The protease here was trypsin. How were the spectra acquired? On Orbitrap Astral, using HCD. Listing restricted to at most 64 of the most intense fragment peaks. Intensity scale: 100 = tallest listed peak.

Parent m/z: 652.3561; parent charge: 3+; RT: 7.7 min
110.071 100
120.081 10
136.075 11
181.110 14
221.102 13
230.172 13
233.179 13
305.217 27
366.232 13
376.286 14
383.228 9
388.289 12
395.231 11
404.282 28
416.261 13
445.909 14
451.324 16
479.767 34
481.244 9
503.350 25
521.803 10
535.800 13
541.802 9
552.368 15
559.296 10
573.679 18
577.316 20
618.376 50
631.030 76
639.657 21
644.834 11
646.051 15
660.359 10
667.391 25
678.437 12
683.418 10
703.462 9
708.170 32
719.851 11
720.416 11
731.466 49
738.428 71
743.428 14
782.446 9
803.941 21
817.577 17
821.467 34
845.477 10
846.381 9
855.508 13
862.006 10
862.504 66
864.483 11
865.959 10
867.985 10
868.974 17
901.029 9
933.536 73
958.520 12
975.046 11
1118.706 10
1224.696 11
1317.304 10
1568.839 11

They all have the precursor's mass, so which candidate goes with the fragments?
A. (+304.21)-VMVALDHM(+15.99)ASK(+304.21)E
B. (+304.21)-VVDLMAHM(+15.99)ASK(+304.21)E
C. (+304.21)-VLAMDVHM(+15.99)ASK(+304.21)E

(+304.21)-VVDLMAHM(+15.99)ASK(+304.21)E, option B.

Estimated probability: 0.99
Peak annotations: [(110.071, "immonium H"), (376.286, "a1"), (404.282, "b1"), (503.350, "b2"), (535.800, "b7++"), (618.376, "b3"), (644.834, "b9++"), (667.391, "y3"), (703.462, "a4"), (720.416, "y4-H2O"), (731.466, "b4"), (738.428, "y4"), (821.467, "y5-CH4SO"), (862.504, "b5"), (933.536, "b6"), (958.520, "y6-CH4SO")]